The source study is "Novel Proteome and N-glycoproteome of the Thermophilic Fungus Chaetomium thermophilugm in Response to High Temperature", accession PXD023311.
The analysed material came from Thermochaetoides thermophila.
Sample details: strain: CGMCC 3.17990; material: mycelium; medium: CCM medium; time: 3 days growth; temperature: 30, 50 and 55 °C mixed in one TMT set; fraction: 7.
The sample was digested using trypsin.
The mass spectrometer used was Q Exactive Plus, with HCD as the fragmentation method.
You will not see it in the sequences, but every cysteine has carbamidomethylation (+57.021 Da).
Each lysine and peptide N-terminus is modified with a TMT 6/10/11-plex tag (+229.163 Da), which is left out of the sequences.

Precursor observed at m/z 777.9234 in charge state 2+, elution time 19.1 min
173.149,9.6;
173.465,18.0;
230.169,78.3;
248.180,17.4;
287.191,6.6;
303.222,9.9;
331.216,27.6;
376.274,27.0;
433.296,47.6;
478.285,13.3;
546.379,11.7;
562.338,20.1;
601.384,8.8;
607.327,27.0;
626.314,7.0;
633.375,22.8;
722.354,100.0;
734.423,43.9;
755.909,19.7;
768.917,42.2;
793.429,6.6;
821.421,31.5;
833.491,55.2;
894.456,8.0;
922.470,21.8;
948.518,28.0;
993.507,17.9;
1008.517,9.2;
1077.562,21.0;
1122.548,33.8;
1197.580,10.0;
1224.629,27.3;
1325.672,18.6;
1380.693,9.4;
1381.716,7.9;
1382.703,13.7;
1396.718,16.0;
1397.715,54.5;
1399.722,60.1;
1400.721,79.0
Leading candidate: TFEDVTAEGK
Match confidence: near certain, 99%
Formula: C63[13C]8H113N13[15N]2O23 | Monoisotopic mass: 1553.8343 Da | Backbone bonds with an ion: 9 of 9 | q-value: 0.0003 | From protein: Vacuolar protein sorting/targeting protein 10 (CTHT_0009300, G0S0A2) | Protein positions: 398-407 | Organism: Chaetomium thermophilum | Precursor neutral mass: 1553.832 Da
Annotated peaks:
m/z 376.274: y1 +K
m/z 433.296: y2 +G
m/z 562.338: y3 +E
m/z 633.375: y4 +A
m/z 734.423: y5 +T
m/z 833.491: y6 +V
m/z 948.518: y7 +D
m/z 1077.562: y8 +E
m/z 1224.629: y9 +F
m/z 331.216: b1 +T
m/z 478.285: b2 +F
m/z 607.327: b3 +E
m/z 722.354: b4 +D
m/z 821.421: b5 +V
m/z 922.470: b6 +T
m/z 993.507: b7 +A
m/z 1122.548: b8 +E
m/z 303.222: a1
m/z 793.429: a5
m/z 768.917: precursor-H2O²⁺
m/z 230.169: tag ion